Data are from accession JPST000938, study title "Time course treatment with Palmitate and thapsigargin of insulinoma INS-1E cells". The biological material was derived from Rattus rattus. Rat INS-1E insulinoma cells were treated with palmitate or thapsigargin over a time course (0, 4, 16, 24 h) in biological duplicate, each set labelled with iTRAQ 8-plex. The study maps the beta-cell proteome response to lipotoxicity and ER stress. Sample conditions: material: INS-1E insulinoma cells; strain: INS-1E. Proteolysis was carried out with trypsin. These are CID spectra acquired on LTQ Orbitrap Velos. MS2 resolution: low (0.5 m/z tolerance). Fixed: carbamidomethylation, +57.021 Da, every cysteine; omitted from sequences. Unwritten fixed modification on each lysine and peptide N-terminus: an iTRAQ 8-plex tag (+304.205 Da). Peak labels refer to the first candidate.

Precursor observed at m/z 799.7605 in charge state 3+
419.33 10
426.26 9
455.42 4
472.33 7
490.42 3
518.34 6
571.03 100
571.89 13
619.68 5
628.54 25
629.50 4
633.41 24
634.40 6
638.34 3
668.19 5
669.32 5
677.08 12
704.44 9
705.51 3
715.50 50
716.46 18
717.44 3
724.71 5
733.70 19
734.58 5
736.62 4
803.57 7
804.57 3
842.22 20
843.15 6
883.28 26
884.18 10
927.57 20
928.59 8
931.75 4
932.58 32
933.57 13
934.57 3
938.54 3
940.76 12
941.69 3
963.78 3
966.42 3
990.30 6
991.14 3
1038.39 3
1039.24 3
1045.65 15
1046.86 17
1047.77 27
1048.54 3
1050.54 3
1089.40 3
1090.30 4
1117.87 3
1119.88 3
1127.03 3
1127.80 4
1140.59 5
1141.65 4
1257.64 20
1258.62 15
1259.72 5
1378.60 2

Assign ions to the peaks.
y4+ at 472.33 | y7+ +SGV at 715.50 | y9+ +PD at 927.57 | y11+ +GR at 1140.59 | y11++ at 571.03 | y13++ +PD at 677.08 | y14++ +I at 733.70 | y17++ +AVE at 883.28 | y18++ +D at 940.76 | y19++ +V at 990.30 | b1+ +N at 419.33 | b2+ +V at 518.34 | b3+ +D at 633.41 | b4+ +A at 704.44 | b5+ +V at 803.57 | b6+ +E at 932.58 | b7+ +I at 1045.65 | b9+ +PD at 1257.64 | b13++ at 842.22 | b16++ +SGV at 963.78 | b18-H2O++ at 1046.86 | a2+ at 490.42 | y6+ or y12++ at 628.54 | b3+ 13C at 634.40 | b4+ 13C at 705.51 | y7+ 13C at 716.46 | b5+ 13C at 804.57 | y9+ 13C at 928.59 | b6+ 13C at 933.57 | y11+ 13C at 1141.65 | b9+ 13C at 1258.62

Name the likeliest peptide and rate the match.
NVDAVEIPDGRPDSGVPSLR (very strong)

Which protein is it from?
Immunity-related GTPase Q (Irgq, A0ABK0M2S5, Rattus norvegicus), residues 151 to 170 (shared; other genes: 1).

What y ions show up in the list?
y4, y7, y9, y11, y13, y14, y17, y18 and y19.

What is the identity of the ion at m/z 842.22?
Ion b13++ is the peak at m/z 842.22: the first 13 residues (NVDAVEIPDGRPD), charge 2+.